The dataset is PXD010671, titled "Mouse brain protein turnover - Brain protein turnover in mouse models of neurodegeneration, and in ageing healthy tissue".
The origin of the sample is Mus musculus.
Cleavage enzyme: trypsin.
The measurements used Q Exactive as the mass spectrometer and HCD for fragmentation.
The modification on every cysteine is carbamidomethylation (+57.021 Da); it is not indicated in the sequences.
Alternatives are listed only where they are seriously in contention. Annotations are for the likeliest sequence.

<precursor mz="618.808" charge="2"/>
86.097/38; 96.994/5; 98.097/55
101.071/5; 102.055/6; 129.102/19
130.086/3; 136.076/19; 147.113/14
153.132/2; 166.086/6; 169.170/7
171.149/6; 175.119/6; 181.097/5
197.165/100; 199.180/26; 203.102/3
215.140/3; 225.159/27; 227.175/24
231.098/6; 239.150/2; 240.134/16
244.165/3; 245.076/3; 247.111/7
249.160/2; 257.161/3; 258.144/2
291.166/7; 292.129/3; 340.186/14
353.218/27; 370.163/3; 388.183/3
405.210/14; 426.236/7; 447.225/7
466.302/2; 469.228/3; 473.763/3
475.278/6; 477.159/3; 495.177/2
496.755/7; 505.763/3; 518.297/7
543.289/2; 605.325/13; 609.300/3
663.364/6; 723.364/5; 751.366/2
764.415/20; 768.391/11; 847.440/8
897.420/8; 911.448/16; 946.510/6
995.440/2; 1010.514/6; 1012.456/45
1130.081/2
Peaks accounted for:
147.11,y1 +K
291.17,y3 +SG
405.21,y4 +N
518.30,y5 +L
605.33,y6 +S
768.39,y7 +Y
1012.46,y9 +DE
225.16,b2 +(+26)-VV
340.19,b3 +D
469.23,b4 +E
129.10,y1-H2O
130.09,y1-NH3
388.18,y4-NH3
751.37,y7-NH3
995.44,y9-NH3
98.10,a1
197.17,a2
245.08,internal DE
86.10,L/I immonium
102.06,E immonium
136.08,Y immonium
Leading candidate: (+26)-VVDEYSLNSGK (likely, 80%); none of these (long shot, 20%)